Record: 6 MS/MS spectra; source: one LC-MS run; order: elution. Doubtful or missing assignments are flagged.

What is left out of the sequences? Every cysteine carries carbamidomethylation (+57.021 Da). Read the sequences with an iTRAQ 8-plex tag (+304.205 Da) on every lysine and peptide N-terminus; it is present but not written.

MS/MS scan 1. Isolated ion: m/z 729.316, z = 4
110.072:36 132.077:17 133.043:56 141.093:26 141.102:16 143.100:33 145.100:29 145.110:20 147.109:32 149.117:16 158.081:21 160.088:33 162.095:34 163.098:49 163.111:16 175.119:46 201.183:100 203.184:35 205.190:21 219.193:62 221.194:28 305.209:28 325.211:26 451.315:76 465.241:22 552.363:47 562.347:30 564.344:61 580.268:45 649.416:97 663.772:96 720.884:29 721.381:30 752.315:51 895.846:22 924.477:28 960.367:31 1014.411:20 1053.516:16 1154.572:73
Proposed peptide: CDGDFDCEDRTDEAN(+0.98)CPTK
Probability correct: 55%
Other contenders: CDGDFDCEDRTDEANCPTK selected as M+1 (35%)
From protein: Basement membrane-specific heparan sulfate proteoglycan core protein (HSPG2, P98160)
Species: Homo sapiens
Annotated peaks under the best match:
| m/z | ion |
|---|---|
| 451.315 | y1 |
| 552.363 | y2 |
| 649.416 | y3 |
| 325.211 | y3++ |
| 924.477 | y5 |
| 465.241 | b1 |
| 580.268 | b2 |
| 752.315 | b4 |
| 1014.411 | b6 |
| 895.846 | b12++ |
| 960.367 | b13++ |
| 133.043 | immonium C(cam) |
| 305.209 | intact tag |

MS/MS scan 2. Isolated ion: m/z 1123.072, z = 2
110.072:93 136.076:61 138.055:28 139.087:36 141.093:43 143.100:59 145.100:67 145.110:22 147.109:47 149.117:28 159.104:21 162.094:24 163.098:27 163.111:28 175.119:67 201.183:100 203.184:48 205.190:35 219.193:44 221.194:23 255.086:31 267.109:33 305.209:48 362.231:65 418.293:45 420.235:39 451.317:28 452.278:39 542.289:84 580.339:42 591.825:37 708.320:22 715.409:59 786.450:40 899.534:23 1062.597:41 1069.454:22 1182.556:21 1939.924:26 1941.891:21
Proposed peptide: GCGEQ(+0.98)TMIYLAPTLAASR selected as M+1
Probability correct: 85%
Other contenders: other (15%)
PTMs: deamidation on Q5
Annotated peaks:
| m/z | ion |
|---|---|
| 175.119 | y1 |
| 715.409 | y7 |
| 786.450 | y8 |
| 899.534 | y9 |
| 1062.597 | y10 |
| 362.231 | b1 |
| 708.320 | b4 |
| 1069.454 | b7 |
| 1182.556 | b8 |
| 136.076 | immonium Y |

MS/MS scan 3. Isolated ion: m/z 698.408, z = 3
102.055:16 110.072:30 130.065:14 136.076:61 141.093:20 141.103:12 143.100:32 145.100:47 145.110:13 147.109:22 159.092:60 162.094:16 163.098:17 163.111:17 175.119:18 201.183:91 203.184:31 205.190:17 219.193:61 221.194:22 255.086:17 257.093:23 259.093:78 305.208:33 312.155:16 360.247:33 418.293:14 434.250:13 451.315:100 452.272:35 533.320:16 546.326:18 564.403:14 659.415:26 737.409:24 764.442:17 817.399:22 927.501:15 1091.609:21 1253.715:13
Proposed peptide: SISTAYLQWSSLK selected as M+1
Probability correct: 30%
Other contenders: other (70%)
Annotated peaks:
| m/z | ion |
|---|---|
| 451.315 | y1 |
| 564.403 | y2 |
| 764.442 | b5 |
| 927.501 | b6 |
| 136.076 | immonium Y |
| 159.092 | immonium W |

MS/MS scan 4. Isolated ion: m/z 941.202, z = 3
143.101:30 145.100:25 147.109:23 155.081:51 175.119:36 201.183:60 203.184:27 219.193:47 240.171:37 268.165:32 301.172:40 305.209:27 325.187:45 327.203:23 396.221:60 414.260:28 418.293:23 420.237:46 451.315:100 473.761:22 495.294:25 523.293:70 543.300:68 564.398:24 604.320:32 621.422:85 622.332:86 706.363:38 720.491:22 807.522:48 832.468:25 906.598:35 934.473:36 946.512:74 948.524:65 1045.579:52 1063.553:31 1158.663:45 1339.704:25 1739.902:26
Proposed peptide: DTTPLNVLCSP(+15.99)GIQVVSVGIK
Probability correct: 65%
Other contenders: other (35%)
Annotated peaks:
| m/z | ion |
|---|---|
| 451.315 | y1 |
| 564.398 | y2 |
| 621.422 | y3 |
| 720.491 | y4 |
| 807.522 | y5 |
| 906.598 | y6 |
| 420.237 | b1 |
| 622.332 | b3 |
| 832.468 | b5 |
| 946.512 | b6 |
| 1045.579 | b7 |
| 1158.663 | b8 |
| 604.320 | b3-H2O |
| 325.187 | internal PLN |
| 327.203 | internal LNV |
| 305.209 | intact tag |

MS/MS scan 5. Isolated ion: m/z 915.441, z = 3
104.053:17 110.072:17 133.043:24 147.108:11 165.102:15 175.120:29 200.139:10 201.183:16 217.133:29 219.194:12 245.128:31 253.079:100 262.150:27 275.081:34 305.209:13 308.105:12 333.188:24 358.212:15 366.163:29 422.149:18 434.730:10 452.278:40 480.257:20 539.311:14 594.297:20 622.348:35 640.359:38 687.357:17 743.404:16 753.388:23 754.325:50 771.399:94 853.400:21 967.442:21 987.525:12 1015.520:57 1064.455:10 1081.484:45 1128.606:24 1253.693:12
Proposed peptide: FSTMPFLFCNINNVCNFASR selected as M+1
Probability correct: 98%
PTMs: only the fixed ones
From protein: Collagen alpha-1(IV) chain (COL4A1, P02462)
Species: Homo sapiens
Annotated peaks:
| m/z | ion |
|---|---|
| 175.120 | y1 |
| 262.150 | y2 |
| 333.188 | y3 |
| 480.257 | y4 |
| 594.297 | y5 |
| 754.325 | y6 |
| 853.400 | y7 |
| 967.442 | y8 |
| 1081.484 | y9 |
| 452.278 | b1 |
| 539.311 | b2 |
| 640.359 | b3 |
| 771.399 | b4 |
| 1015.520 | b6 |
| 1128.606 | b7 |
| 245.128 | y2-NH3 |
| 1064.455 | y9-NH3 |
| 622.348 | b3-H2O |
| 753.388 | b4-H2O |
| 743.404 | a4 |
| 987.525 | a6 |
| 275.081 | internal CN |
| 308.105 | internal FC |
| 358.212 | internal PFL |
| 422.149 | internal FCN |
| 104.053 | immonium M |
| 133.043 | immonium C(cam) |

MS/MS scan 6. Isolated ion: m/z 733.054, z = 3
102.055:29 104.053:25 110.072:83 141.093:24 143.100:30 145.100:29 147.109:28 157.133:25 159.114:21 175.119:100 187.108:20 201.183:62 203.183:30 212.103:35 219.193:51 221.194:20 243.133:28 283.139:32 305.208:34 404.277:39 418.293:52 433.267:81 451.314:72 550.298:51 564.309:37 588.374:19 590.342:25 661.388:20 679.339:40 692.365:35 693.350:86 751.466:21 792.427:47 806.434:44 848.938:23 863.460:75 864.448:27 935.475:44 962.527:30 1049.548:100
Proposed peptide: QMQ(+0.98)LENVSVALEFLDR
Probability correct: 98%
PTMs: deamidation on Q3
Annotated peaks:
| m/z | ion |
|---|---|
| 175.119 | y1 |
| 550.298 | y4 |
| 679.339 | y5 |
| 792.427 | y6 |
| 863.460 | y7 |
| 962.527 | y8 |
| 1049.548 | y9 |
| 433.267 | b1 |
| 564.309 | b2 |
| 693.350 | b3 |
| 806.434 | b4 |
| 935.475 | b5 |
| 159.114 | internal VS-CO |
| 187.108 | internal VS |
| 243.133 | internal Q(+0.98)L |
| 102.055 | immonium E |
| 104.053 | immonium M |

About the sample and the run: Species: Homo sapiens. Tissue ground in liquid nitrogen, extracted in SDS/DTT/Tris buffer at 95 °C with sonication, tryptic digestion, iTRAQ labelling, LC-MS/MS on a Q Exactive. Experimental condition: material: uterosacral ligament connective tissue. The peptides result from digestion with trypsin. Spectra were acquired on Q Exactive.